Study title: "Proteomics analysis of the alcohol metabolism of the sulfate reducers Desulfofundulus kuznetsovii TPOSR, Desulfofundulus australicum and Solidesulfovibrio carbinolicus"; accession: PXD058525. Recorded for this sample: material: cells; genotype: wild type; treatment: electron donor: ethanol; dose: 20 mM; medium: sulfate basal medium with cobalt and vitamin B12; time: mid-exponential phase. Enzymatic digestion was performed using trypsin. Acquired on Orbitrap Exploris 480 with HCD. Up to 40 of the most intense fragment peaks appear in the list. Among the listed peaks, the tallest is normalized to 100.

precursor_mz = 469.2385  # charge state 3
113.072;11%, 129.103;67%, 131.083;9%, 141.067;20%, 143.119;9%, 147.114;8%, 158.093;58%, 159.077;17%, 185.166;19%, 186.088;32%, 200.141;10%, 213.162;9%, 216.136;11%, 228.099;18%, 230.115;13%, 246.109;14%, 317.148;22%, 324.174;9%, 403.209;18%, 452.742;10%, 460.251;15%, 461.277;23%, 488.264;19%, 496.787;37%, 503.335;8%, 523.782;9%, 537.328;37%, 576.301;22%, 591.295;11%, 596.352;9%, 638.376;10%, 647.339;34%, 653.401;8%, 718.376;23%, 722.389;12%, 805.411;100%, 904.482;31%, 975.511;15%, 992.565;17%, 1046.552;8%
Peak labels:
147.114,y_1 +K
461.277,y_4 +AKD
576.301,y_5 +D
647.339,y_6 +A
324.174,y_6^2
718.376,y_7 +A
805.411,y_8 +S
403.209,y_8^2
904.482,y_9 +V
452.742,y_9^2
975.511,y_10 +A
488.264,y_10^2
1046.552,y_11 +A
523.782,y_11^2
186.088,b_2 +NA
129.103,y_1-H2O
158.093,a_2
131.083,internal-AS-CO
141.067,internal-AS-H2O
159.077,internal-AS
200.141,internal-AK
228.099,internal-ASS-H2O
230.115,internal-SAA
246.109,internal-ASS
317.148,internal-ASSA
Matches:
  NASSAAVSAADAKDK 0.99
Modified residues: none
Molecular formula: C56H96N18O24
Precursor mass error: +6.5 ppm
Bond coverage: 10 of 14
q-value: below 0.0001
From protein: Chemotaxis protein (C3Y92_13255, A0A4P6HLV4)
Neutral mass: 1404.694 Da